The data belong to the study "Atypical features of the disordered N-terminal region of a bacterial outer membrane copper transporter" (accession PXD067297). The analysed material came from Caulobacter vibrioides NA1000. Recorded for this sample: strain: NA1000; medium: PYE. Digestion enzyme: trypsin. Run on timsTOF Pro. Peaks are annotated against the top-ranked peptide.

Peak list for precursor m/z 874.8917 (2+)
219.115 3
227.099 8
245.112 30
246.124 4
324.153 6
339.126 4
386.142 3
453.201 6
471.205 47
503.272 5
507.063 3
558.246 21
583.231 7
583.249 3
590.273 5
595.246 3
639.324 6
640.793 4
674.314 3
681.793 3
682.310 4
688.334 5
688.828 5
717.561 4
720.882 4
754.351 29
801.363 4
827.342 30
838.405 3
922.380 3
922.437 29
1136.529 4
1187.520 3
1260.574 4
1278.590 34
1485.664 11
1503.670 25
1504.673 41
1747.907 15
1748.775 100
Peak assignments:
245.112: y(2) +PE
471.205: y(4) +PE
558.246: y(5) +S
827.342: y(8) +PDG
639.324: b(6)
754.351: b(7) +D
922.437: b(9) +PA
1278.590: b(13)
1504.673: b(15) +PE
801.363: b(16)^2 +P
227.099: y(2)-H2O
453.201: y(4)-H2O
1260.574: b(13)-H2O
1748.775: prec
324.153: int. PEP
583.231: int. PDGSPE
Top hit: GPYALHDPAPDGSPEPE
Est. probability: 90%
Close rivals: none
Mods: none
Elemental formula: C77H109N19O28
Theoretical neutral mass: 1747.7689 Da
Precursor mass error: -0.1 ppm
Backbone bonds with an ion: 7 of 16
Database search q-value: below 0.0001
Source protein: Cytochrome bd-type quinol oxidase, subunit 1 cydA (cydA, A0A0H3C6B6)
Location: 500-516
Cleavage: one end was not made by the enzyme
Order not fixed by the main ion series: G1-H6, P8-A9, P10-G12, P14-E15